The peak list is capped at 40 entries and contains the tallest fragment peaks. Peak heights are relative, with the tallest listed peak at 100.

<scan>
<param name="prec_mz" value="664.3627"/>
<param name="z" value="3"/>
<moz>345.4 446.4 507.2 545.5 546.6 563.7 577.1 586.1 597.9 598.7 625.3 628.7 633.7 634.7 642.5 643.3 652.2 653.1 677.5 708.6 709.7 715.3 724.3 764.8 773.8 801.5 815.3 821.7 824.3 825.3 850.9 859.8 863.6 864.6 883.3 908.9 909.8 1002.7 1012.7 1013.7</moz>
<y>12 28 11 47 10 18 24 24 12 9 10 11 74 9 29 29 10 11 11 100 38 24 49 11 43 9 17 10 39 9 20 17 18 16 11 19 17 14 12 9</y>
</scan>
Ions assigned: 345.4 y3; 446.4 y4; 507.2 b10^2+; 545.5 y5; 546.6 y5 isotope; 577.1 b12-H2O^2+; 586.1 b12^2+; 598.7 y11-H2O^2+; 633.7 b13-H2O^2+; 642.5 b13^2+; 708.6 y6; 709.7 y6 isotope; 724.3 b14^2+; 764.8 b15-H2O^2+; 773.8 b15^2+; 815.3 b16-H2O^2+; 821.7 y7; 824.3 b16^2+; 859.8 b17^2+; 883.3 y17^2+; 1012.7 b10; 1013.7 b10 isotope
Ranking:
#1 LLSGVHGNYAASLYVTAVR (confident)
PTMs: none | Formula: C90H143N25O26 | Calculated mass: 1990.0636 Da | Share of listed intensity explained: 70% | Cleavages seen: 8 of 18 | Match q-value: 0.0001 | Precursor neutral mass: 1990.066 Da | Residues whose order the peaks leave open: S3-A10, A11-S12, V18-R19

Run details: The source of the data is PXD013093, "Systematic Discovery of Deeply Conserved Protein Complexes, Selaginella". Origin (species): Selaginella moellendorffii. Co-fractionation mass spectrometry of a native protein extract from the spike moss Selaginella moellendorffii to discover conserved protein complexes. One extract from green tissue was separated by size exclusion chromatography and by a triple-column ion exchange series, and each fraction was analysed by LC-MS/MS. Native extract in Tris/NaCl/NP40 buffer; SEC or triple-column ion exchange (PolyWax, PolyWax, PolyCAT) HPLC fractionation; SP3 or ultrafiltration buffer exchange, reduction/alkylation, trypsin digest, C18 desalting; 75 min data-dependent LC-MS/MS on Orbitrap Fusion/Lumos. The digestion used trypsin. MS/MS acquired on Orbitrap Fusion Lumos. MS2 resolution: low (0.5 m/z tolerance).